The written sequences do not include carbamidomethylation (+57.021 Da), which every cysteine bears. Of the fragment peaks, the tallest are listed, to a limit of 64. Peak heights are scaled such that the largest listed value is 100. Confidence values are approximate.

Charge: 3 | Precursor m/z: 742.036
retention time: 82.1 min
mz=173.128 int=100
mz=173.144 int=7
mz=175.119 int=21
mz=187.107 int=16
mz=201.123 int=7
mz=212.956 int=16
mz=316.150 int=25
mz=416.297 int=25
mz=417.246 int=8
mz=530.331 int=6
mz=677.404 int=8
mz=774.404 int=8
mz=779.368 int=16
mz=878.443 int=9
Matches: {"SIDVM(+15.99)DPTSELGRFEDKIR": "90%"}
Elemental formula: C94H154N26O34S; Matched intensity: 68%; Bond coverage: 5 of 18; Observed mass: 2223.086 Da; Residues whose order the peaks leave open: S1-I2, V4-D6, P7-D16, K17-I18
Assigned peaks:
* 173.128 = a2
* 175.119 = y1
* 201.123 = b2
* 316.150 = b3
* 416.297 = y3
* 774.404 = y13^2

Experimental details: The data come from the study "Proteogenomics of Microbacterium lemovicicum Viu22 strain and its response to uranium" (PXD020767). organism=Microbacterium sp. LEw-1055. Proteins separated by SDS-PAGE, bands sliced and digested with trypsin; peptides analysed by nanoLC-MS/MS on a Q Exactive HF with a 180-min gradient. Sample details: strain: Viu22. enzyme=trypsin. MS/MS acquired on Q Exactive HF.